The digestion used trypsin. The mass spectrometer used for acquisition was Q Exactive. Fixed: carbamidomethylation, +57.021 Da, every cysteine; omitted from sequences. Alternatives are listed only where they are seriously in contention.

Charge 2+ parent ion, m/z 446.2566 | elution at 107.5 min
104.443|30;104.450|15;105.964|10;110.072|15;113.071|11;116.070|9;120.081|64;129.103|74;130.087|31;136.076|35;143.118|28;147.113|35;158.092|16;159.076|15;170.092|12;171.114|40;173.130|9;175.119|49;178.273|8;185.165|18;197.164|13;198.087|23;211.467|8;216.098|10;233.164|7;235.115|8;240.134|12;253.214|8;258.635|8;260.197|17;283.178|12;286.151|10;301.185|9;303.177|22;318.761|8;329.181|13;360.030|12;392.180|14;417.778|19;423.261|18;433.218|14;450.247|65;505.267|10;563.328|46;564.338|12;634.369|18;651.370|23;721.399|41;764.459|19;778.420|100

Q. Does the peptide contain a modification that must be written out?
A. No.

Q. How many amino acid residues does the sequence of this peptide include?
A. Residue count: 9.

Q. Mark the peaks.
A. {"imm. F": 120.081, "a2+": 143.118, "y1-NH3+": 158.092, "SA internal": 159.076, "b2+": 171.114, "y1+": 175.119, "GSA-H2O internal": 198.087, "GSA internal": 216.098, "b3-H2O+": 240.134, "y3-NH3+": 286.151, "a4+": 301.185, "y3+": 303.177, "b4+": 329.181, "y4-NH3+": 433.218, "y4+": 450.247, "y5+": 563.328, "y6+": 634.369, "y7+": 721.399, "y8+": 778.420}

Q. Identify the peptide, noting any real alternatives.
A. IGSALFGAR, 99%

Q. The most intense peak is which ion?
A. Peak at m/z 778.420, assigned y8+: the last 8 residues (GSALFGAR), charge 1+.

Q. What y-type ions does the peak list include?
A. y1, y3, y4, y5, y6, y7 and y8.

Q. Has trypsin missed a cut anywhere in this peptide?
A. No missed cleavages.

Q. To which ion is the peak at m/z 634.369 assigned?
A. The peak at m/z 634.369 belongs to y6+, i.e. the last 6 residues (ALFGAR), charge 1+.